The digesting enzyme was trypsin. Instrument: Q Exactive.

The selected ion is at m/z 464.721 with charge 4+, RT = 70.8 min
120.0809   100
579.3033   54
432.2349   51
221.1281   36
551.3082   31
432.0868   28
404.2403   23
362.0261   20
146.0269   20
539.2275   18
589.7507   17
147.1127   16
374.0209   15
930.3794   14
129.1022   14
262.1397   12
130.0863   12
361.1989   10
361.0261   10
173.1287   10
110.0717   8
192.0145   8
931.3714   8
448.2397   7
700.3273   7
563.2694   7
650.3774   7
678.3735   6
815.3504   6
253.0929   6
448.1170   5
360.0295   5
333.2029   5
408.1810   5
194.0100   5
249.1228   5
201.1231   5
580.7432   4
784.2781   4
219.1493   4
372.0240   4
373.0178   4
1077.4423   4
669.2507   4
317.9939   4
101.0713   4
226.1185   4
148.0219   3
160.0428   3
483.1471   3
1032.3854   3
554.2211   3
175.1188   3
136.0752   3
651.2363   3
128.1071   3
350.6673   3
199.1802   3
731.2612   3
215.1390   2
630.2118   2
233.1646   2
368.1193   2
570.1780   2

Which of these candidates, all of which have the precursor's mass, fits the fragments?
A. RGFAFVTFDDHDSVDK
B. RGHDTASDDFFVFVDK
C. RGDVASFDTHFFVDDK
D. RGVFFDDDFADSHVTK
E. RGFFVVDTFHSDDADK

Answer: A
Looking at matched b and y ions, we get 16 for A, 2 for B, 2 for C, 1 for D and 3 for E.

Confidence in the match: 99%
Matched peaks: Imm-H (110.0717) | Imm-F (120.0809) | y(1)-H2O (129.1022) | y(1)-NH3 (130.0863) | y(1) (147.1127) | internal VT-CO (173.1287) | internal VT (201.1231) | internal TF-CO (221.1281) | internal TF (249.1228) | internal DH (253.0929) | y(2) (262.1397) | a(3) (333.2029) | y(6)²⁺ (350.6673) | b(3) (361.1989) | internal DDH (368.1193) | a(4) (404.2403) | y(7)²⁺ (408.1810) | b(4) (432.2349) | y(4) (448.2397) | internal DDHD (483.1471) | y(9)²⁺ (539.2275) | a(5) (551.3082) | y(5) (563.2694) | b(5) (579.3033) | y(10)-H2O²⁺ (580.7432) | y(10)²⁺ (589.7507) | a(6) (650.3774) | b(6) (678.3735) | y(6) (700.3273) | y(7) (815.3504) | y(8) (930.3794) | y(9) (1077.4423)